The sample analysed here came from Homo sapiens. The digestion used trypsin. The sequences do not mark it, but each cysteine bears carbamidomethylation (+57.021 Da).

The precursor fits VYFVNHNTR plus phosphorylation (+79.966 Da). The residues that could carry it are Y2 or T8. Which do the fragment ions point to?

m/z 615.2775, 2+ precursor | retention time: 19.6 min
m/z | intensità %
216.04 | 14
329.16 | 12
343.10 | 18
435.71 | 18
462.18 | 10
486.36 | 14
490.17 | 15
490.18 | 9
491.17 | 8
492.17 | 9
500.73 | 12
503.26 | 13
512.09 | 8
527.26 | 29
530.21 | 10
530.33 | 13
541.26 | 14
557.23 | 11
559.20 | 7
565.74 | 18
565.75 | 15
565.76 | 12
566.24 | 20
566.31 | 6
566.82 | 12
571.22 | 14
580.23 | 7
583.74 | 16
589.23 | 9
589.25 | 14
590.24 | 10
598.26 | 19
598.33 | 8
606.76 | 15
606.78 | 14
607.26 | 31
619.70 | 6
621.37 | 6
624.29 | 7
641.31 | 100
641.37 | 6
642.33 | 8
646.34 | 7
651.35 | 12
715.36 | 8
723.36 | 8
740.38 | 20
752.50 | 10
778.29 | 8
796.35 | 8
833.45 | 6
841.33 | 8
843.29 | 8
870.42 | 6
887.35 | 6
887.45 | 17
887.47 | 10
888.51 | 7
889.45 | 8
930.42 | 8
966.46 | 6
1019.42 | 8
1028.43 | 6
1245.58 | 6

The modification sits at Y2, so the peptide is VY(ph)FVNHNTR. Supporting ion data: y4 at 527.26, y5 at 641.31 and y6 at 740.38. Fit: Y2, not T8.

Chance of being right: 99%
Explained peaks: 343.10 -> b2 | 435.71 -> y7-NH3^2 | 462.18 -> a3 | 490.17 -> b3 | 527.26 -> y4 | 557.23 -> y8-NH3^2 | 565.75 -> y8^2 | 566.24 -> y8^2 isotope | 571.22 -> b4-H2O | 589.25 -> b4 | 606.76 -> parent-NH3^2 | 624.29 -> y5-NH3 | 641.31 -> y5 | 723.36 -> y6-NH3 | 740.38 -> y6 | 870.42 -> y7-NH3 | 887.45 -> y7